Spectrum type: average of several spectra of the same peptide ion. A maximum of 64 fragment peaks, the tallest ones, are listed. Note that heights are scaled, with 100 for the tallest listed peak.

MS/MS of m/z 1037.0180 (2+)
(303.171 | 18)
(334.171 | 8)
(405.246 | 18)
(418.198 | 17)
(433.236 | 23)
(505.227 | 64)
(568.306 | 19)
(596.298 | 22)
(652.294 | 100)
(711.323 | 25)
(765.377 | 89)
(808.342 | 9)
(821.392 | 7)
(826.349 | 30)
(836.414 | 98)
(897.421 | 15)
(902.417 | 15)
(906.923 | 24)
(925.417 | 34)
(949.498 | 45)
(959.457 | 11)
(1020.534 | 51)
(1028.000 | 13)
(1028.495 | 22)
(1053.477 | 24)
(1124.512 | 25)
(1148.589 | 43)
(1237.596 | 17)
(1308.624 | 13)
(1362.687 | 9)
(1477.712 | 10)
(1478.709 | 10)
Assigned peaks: {"y2": 303.171, "internal GLY": 334.171, "a4": 405.246, "y3": 418.198, "b4": 433.236, "y4": 505.227, "a5": 568.306, "b5": 596.298, "y5": 652.294, "b6": 711.323, "y6": 765.377, "b7-H2O": 808.342, "b7": 826.349, "y7": 836.414, "a8": 897.421, "y15 2+": 902.417, "b8": 925.417, "y8": 949.498, "y9": 1020.534, "precursor-H2O 2+": 1028.000, "precursor-NH3 2+": 1028.495, "b9": 1053.477, "b10": 1124.512, "y10": 1148.589, "b11": 1237.596, "b12": 1308.624, "y12": 1362.687, "y13": 1477.712, "y13 isotope": 1478.709}
Potential peptides:
#1 VGLYYDDVQALALFSDQR - near certain, 99%
Modified residues: none
Calculated monoisotopic mass: 2072.0215 Da
Backbone bonds with an ion: 14 of 17

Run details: Biological source: Zea mays. Fragmented by CID.